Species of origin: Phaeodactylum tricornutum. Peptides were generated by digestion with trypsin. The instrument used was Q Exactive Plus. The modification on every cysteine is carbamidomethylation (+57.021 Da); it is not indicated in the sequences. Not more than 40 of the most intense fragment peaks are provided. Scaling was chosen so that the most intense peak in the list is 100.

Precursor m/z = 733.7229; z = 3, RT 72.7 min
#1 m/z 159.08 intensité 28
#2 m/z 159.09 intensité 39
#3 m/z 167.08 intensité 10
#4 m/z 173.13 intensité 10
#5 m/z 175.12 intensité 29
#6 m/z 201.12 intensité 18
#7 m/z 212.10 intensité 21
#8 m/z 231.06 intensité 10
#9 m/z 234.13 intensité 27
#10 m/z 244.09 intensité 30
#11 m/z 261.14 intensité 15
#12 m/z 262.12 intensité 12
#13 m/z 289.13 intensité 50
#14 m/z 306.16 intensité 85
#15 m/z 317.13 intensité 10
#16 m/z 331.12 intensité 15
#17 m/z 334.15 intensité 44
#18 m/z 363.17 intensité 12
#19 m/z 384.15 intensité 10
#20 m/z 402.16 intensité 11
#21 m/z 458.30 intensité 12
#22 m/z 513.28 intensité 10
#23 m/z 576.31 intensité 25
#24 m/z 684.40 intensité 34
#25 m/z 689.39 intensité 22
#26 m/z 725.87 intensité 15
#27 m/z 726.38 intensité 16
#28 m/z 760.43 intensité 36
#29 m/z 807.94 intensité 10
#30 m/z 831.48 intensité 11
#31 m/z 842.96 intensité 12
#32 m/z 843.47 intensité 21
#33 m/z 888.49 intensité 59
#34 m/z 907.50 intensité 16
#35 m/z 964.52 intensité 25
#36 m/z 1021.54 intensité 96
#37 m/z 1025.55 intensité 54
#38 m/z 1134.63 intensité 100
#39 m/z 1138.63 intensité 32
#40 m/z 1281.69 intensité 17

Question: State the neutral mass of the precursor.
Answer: 2198.147 Da, obtained as 3 × (m/z − 1.00728).

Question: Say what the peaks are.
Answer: {"159.08": "b2+", "175.12": "y1+", "212.10": "b3-H2O+", "244.09": "int(AGD)", "331.12": "int(SAGD)", "363.17": "int(TFN)", "384.15": "b5-H2O+", "402.16": "b5+", "458.30": "y4+", "513.28": "y9++", "684.40": "y6+", "831.48": "y7+", "842.96": "y15++", "843.47": "y15++ isotope", "888.49": "y8+", "1025.55": "y9+", "1138.63": "y10+"}

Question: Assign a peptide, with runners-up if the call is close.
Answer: ASAGDIATFNILHGFPEALVR - very strong

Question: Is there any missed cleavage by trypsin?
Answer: No missed cleavages.

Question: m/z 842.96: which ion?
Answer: Identity of m/z 842.96: y15++ - the last 15 residues (ATFNILHGFPEALVR), charge 2+.